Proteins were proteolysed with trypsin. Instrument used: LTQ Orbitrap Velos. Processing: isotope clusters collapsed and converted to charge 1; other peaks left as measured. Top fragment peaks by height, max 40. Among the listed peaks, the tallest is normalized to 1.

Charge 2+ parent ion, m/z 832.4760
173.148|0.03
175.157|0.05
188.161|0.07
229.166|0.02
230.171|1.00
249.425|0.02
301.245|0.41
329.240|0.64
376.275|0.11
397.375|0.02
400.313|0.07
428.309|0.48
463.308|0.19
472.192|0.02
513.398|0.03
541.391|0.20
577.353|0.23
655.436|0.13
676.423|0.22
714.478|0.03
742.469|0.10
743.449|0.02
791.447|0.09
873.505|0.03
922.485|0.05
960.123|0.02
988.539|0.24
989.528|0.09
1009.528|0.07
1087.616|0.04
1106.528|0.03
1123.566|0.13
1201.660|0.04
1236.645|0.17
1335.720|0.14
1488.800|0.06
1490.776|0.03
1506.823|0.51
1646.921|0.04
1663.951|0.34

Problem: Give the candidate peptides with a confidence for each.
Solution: [+229.1629]-VVLNSMDVNSK[+229.1629]
How sure: 99%

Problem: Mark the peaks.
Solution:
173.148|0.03 unknown
175.157|0.05 unknown
188.161|0.07 unknown
229.166|0.02 unknown
230.171|1.00 cleaved tag
249.425|0.02 unknown
301.245|0.41 a1
329.240|0.64 b1
376.275|0.11 y1
397.375|0.02 unknown
400.313|0.07 a2
428.309|0.48 b2
463.308|0.19 y2
472.192|0.02 unknown
513.398|0.03 a3
541.391|0.20 b3
577.353|0.23 y3
655.436|0.13 b4
676.423|0.22 y4
714.478|0.03 a5
742.469|0.10 b5
743.449|0.02 unknown
791.447|0.09 y5
873.505|0.03 b6
922.485|0.05 y6
960.123|0.02 unknown
988.539|0.24 b7
989.528|0.09 unknown
1009.528|0.07 y7
1087.616|0.04 b8
1106.528|0.03 y8-17
1123.566|0.13 y8
1201.660|0.04 b9
1236.645|0.17 y9
1335.720|0.14 y10
1488.800|0.06 unknown
1490.776|0.03 unknown
1506.823|0.51 unknown
1646.921|0.04 unknown
1663.951|0.34 precursor

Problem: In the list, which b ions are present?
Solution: b1, b2, b3, b4, b5, b6, b7, b8 and b9.

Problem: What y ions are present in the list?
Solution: y1, y2, y3, y4, y5, y6, y7, y8, y9 and y10.

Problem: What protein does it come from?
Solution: Tyrosine-protein phosphatase non-receptor type substrate 1 (Sirpa, P97797), residues 216 to 226.

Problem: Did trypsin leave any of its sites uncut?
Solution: Count: 0.